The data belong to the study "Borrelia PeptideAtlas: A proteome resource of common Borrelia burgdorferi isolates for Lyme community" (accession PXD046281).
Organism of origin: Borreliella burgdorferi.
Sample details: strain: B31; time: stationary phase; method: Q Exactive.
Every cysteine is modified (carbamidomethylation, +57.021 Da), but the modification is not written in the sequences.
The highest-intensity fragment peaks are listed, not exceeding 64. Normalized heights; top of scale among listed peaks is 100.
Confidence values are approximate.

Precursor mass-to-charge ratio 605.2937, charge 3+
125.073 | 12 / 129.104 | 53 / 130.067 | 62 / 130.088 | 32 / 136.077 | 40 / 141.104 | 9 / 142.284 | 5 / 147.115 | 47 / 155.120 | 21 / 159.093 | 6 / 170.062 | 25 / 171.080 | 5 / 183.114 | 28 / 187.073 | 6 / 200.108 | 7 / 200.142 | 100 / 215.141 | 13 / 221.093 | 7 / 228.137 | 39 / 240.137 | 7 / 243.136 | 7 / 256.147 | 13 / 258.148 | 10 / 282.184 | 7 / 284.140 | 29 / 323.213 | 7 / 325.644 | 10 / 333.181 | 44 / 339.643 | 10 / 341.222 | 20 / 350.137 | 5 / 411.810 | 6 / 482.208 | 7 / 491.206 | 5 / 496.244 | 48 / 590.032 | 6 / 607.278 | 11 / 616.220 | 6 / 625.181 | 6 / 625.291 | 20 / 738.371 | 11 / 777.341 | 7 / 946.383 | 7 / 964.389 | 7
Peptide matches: unidentified